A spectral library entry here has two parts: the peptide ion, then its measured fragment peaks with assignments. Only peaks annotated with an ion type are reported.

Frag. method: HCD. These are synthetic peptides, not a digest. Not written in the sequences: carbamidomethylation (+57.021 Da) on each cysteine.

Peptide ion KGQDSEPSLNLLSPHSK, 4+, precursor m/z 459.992
> (169.097,3) (b(2)-NH3)
> (199.072,7) (internal SE-H2O)
> (217.081,3) (internal SE)
> (228.135,3) (internal LN)
> (314.140,11) (b(6)-H2O 2+)
> (314.182,3) (b(3))
> (323.146,5) (b(6) 2+)
> (398.228,41) (y(11) 3+)
> (429.209,15) (b(4))
> (448.254,5) (y(8) 2+)
> (455.490,8) (parent-H2O 4+)
> (455.740,9) (parent-NH3 4+)
> (468.256,11) (y(4))
> (498.231,16) (b(5)-H2O)
> (504.796,4) (y(9) 2+)
> (516.241,20) (b(5))
> (525.303,9) (internal PSLNL)
> (548.312,6) (y(10) 2+)
> (555.289,21) (y(5))
> (587.833,11) (y(11)-H2O 2+)
> (596.838,100) (y(11) 2+)
> (627.274,5) (b(6)-H2O)
> (645.284,27) (b(6))
> (668.372,10) (y(6))
Probability correct: 99%

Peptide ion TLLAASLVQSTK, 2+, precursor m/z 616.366
> (147.113,2) (y(1))
> (157.134,3) (internal LA-CO)
> (185.128,10) (internal LA)
> (187.144,71) (a(2))
> (215.139,100) (b(2))
> (248.160,2) (y(2))
> (256.165,3) (internal LAA)
> (328.223,44) (b(3))
> (335.192,12) (y(3))
> (371.265,3) (a(4))
> (381.249,4) (b(4)-H2O)
> (399.260,20) (b(4))
> (442.301,5) (a(5))
> (452.286,7) (b(5)-H2O)
> (463.251,12) (y(4))
> (470.297,10) (b(5))
> (500.295,5) (y(10)-H2O 2+)
> (509.300,29) (y(10) 2+)
> (539.319,4) (b(6)-H2O)
> (557.329,3) (b(6))
> (562.319,22) (y(5))
> (565.843,2) (y(11) 2+)
> (607.361,6) (parent-H2O 2+)
> (652.402,4) (b(7)-H2O)
> (670.414,3) (b(7))
> (675.403,15) (y(6))
> (762.435,52) (y(7))
> (769.481,3) (b(8))
> (815.460,2) (y(8)-H2O)
> (833.472,73) (y(8))
> (886.501,2) (y(9)-H2O)
> (904.509,91) (y(9))
> (999.580,2) (y(10)-H2O)
> (1017.593,86) (y(10))
Probability correct: 99%